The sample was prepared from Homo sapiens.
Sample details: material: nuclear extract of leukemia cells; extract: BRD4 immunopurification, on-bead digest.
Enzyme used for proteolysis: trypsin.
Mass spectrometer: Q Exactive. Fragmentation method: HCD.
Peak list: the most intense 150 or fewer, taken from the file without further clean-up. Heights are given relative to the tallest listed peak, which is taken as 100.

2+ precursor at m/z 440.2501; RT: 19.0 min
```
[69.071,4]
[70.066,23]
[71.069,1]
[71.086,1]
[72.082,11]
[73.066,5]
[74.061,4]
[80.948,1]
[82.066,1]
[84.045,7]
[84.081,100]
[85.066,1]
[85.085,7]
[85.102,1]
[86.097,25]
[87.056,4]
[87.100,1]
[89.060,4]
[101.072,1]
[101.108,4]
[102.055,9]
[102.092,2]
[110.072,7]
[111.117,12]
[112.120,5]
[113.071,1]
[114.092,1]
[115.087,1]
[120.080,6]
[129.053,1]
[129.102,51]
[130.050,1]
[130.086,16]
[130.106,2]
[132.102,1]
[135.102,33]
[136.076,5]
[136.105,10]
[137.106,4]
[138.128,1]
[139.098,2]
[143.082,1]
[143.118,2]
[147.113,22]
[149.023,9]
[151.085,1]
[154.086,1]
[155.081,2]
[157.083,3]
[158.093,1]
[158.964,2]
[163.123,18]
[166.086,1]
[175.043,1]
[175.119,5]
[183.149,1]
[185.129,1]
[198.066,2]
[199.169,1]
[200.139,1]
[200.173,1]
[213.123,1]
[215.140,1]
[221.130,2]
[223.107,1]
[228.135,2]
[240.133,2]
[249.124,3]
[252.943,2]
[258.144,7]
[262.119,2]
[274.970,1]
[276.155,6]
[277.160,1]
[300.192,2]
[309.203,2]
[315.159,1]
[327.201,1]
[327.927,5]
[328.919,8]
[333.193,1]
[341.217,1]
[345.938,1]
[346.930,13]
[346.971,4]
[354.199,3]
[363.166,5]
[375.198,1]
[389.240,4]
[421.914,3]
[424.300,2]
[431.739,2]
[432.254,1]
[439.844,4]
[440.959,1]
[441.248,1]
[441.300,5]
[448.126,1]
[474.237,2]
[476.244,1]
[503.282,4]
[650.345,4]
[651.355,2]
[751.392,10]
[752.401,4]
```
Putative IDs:
* KTFNLEK | 99%
Calculated mass: 878.4862 Da | Error: -0.6 ppm | Bond coverage: 6 of 6 | Measured neutral mass: 878.486 Da
Fragment ions: [(74.061, "immonium T"), (84.045, "immonium E-18"), (84.081, "immonium K-17"), (85.085, "immonium K-17 isotope"), (86.097, "immonium L/I"), (87.056, "immonium N"), (87.100, "immonium L/I isotope"), (101.108, "a1"), (102.055, "immonium E"), (120.080, "immonium F"), (129.102, "y1-18"), (130.086, "y1-17"), (130.106, "y1-18 isotope"), (147.113, "y1"), (213.123, "b2-17"), (258.144, "y2-18"), (276.155, "y2"), (277.160, "y2 isotope"), (363.166, "internal TFN"), (389.240, "y3"), (431.739, "precursor-17^2+"), (474.237, "b4-17"), (503.282, "y4"), (650.345, "y5"), (751.392, "y6"), (752.401, "y6 isotope")]